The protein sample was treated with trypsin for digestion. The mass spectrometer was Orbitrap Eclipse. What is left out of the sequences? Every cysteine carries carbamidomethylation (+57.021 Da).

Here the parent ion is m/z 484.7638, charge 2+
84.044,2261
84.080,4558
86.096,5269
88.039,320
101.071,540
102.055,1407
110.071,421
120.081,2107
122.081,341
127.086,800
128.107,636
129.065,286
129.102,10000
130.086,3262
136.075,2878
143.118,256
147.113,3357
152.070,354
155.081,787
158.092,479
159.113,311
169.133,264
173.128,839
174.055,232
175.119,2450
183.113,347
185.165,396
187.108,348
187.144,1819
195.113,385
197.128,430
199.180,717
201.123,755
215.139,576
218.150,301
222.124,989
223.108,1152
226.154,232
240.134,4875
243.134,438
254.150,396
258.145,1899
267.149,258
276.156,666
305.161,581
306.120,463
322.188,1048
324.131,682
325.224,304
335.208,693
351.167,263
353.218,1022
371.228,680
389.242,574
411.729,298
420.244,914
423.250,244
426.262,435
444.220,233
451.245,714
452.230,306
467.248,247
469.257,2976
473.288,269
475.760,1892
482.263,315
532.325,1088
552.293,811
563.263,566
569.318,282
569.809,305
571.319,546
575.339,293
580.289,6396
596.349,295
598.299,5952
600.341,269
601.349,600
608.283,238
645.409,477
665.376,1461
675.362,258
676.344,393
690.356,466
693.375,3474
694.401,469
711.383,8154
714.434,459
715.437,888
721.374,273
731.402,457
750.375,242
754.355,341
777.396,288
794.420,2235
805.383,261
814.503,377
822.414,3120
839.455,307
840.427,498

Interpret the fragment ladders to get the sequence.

Neutral mass 967.513 Da (precursor m/z 484.7638, 2+).

y ladder (C-terminus first), start = water + proton (19.018):
y1 175.119: +156.101 = R
y2 322.188: +147.069 = F
y3 469.257: +147.069 = F
y4 598.299: +129.042 = E
y5 711.383: +113.084 = L/I
From the end of the y ladder to the whole peptide (MH+): 257.14 = tentatively E + K, or R + T, order unknown

b ladder as read from the N-terminus, with a proton (1.007) as the base:
b2 258.145: +257.138 = tentatively E + K, or R + T, order unknown
b3 371.228: +113.083 = L/I

Putting the steps together: (257.138 Da)LEFFR. This is not a full sequence. L stands for leucine or isoleucine, which have the same mass.

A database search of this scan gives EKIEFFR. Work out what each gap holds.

- EK: calculated 257.138, observed 257.138
The peptide's calculated mass is 967.513 Da.

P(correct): 0.99
Fragment annotation:
immonium E-H2O	84.044
immonium K-NH3	84.080
immonium L/I	86.096
a1	102.055
immonium F	120.081
y1-NH3	158.092
y1	175.119
int(IE-CO)	215.139
b2-H2O	240.134
int(IE)	243.134
b2	258.145
y2-NH3	305.161
y2	322.188
b3-H2O	353.218
b3	371.228
y6-NH3^2	411.729
y6^2	420.244
y3-H2O	451.245
y3-NH3	452.230
y3	469.257
precursor-H2O^2	475.760
b4-H2O	482.263
y4-H2O	580.289
y4	598.299
y5-H2O	693.375
y5	711.383